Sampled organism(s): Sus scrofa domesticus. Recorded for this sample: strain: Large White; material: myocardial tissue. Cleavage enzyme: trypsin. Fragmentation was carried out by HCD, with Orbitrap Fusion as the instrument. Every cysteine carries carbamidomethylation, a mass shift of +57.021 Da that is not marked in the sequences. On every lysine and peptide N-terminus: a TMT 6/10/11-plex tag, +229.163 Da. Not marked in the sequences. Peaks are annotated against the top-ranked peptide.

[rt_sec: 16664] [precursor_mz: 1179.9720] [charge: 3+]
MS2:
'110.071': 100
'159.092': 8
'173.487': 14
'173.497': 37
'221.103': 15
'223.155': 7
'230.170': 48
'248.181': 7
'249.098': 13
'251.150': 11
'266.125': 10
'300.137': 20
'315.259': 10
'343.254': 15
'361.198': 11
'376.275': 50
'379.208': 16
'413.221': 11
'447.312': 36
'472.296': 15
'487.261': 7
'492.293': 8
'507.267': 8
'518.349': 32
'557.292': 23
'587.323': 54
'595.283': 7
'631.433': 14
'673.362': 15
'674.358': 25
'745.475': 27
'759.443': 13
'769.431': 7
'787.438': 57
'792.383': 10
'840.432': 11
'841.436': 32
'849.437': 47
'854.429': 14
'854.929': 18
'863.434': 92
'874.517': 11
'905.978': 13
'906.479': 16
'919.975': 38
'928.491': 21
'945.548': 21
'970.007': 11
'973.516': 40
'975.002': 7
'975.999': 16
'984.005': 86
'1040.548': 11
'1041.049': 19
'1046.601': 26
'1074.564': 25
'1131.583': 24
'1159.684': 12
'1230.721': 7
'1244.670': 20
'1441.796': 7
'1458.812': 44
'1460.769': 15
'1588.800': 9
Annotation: 376.275 y1 +K, 447.312 y2 +A, 518.349 y3 +A, 631.433 y4 +L, 745.475 y5 +N, 874.517 y6 +E, 945.548 y7 +A, 1046.601 y8 +T, 1159.684 y9 +I, 1230.721 y10 +A, 1458.812 y12 +PM, 343.254 b1 +L, 472.296 b2 +E, 587.323 b3 +D, 674.358 b4 +S, 787.438 b5 +L, 973.516 b6 +W, 1074.564 b7 +T, 1131.583 b8 +G, 1244.670 b9 +L, 1588.800 b12 +TDQ, 863.434 b13^2+ +H, 919.975 b14^2+ +I, 984.005 b15^2+ +Q, 1040.548 b16^2+ +I, 1441.796 y12-NH3, 769.431 b5-H2O, 854.429 b13-H2O^2+, 975.002 b15-H2O^2+, 315.259 a1, 759.443 a5, 223.155 int(HI-CO), 251.150 int(HI), 266.125 int(QH), 300.137 int(PMA), 379.208 int(QHI), 413.221 int(IPMA), 492.293 int(HIQI), 507.267 int(QHIQ), 110.071 imm(H), 159.092 imm(W), 230.170 whole tag, 854.929 b13-H2O^2+ isotope, 1041.049 b16^2+ isotope
Call: LEDSLWTGLTDQHIQIPMAITAENLAAK, confident, 99%
PTMs: only the fixed ones; Molecular formula: C152[13C]8H259N37[15N]2O48S; Calculated mass: 3536.8955 Da; Precursor mass error: -0.4 ppm; Intensity explained: 77%; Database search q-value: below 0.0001; Protein's organism: Sus scrofa; Precursor neutral mass: 3536.894 Da; Residues the ladder does not order: T10-Q12, P17-M18